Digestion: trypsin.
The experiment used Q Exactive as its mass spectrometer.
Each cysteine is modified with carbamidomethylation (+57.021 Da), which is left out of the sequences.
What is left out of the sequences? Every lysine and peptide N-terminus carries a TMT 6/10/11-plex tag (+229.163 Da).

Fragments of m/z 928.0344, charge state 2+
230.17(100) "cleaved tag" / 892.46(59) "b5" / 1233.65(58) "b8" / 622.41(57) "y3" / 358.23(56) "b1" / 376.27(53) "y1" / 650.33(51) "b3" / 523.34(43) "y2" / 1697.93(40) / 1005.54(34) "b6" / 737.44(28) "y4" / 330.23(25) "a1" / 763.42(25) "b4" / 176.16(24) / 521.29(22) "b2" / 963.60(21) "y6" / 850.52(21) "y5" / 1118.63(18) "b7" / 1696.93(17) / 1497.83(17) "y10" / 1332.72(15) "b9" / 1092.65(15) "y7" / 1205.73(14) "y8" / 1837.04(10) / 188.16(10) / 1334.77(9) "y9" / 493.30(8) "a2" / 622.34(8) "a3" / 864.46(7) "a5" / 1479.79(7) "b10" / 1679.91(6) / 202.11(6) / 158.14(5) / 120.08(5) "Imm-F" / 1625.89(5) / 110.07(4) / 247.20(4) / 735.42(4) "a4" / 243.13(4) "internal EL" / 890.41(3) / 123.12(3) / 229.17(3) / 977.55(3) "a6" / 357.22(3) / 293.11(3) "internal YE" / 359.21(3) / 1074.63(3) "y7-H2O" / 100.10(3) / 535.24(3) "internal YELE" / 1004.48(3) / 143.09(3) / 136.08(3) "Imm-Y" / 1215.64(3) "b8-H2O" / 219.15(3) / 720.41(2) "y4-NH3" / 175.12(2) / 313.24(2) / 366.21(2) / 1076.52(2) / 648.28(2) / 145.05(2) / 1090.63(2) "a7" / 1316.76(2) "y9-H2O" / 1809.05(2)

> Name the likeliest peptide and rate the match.
QYELELLDVFK (99%)

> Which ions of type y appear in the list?
y1, y2, y3, y4, y5, y6, y7, y8, y9 and y10.

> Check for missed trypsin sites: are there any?
The peptide contains none.

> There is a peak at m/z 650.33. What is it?
The ion b3 gives the peak at m/z 650.33; it corresponds to the first 3 residues (QYE), charge 1+.